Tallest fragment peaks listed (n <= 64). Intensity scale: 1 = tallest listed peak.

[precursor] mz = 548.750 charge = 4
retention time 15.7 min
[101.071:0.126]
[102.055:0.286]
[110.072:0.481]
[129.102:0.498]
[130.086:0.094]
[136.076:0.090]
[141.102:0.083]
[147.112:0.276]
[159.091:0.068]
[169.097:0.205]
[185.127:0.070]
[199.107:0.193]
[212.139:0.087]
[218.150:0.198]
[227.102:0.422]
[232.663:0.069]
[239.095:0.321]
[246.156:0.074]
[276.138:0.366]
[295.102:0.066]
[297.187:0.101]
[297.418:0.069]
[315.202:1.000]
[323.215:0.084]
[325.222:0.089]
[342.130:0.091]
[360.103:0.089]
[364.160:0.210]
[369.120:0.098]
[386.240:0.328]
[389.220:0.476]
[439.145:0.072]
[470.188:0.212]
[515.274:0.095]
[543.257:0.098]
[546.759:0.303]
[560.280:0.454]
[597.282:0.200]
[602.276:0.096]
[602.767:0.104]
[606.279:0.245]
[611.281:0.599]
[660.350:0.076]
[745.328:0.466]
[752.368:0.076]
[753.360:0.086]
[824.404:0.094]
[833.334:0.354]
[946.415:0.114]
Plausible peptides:
1. M(+15.99)KLPEHPEGGEPEDDEAPAK (confidence 99%)
Chemical formula: C92H142N24O36S
Backbone bonds with an ion: 11 of 19
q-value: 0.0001
Protein's organism: Homo sapiens
Observed mass: 2190.971 Da
Order not shown by the fragments: M1-K2, P4-H6, P7-G10, P12-E13
Peak assignments: immonium E = 102.055 | immonium H = 110.072 | y1-H2O = 129.102 | y1-NH3 = 130.086 | AP-CO internal = 141.102 | y1 = 147.112 | AP internal = 169.097 | PE-CO internal = 199.107 | b2-CH4SO = 212.139 | y2 = 218.150 | PE internal = 227.102 | b2 = 276.138 | y3 = 315.202 | b3-CH4SO = 325.222 | PED internal = 342.130 | EDD internal = 360.103 | y7-H2O++ = 364.160 | y4 = 386.240 | b3 = 389.220 | PEGGE internal = 470.188 | y5 = 515.274 | b10++ = 546.759 | b11-H2O++ = 602.276 | b11-NH3++ = 602.767 | b11++ = 611.281 | y7 = 745.328 | b6 = 752.368

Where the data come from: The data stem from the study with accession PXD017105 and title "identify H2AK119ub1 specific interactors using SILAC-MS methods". The sample was taken from Homo sapiens. Sample details: strain: HEK293T; material: nuclear extract pull-down; extract: mononucleosome pull-down, in-gel digest; bait: H2AK119ub1 mononucleosome and unmodified H2A mononucleosome mixed. Proteins were subjected to digestion with trypsin. Spectra from Q Exactive, fragmentation method HCD.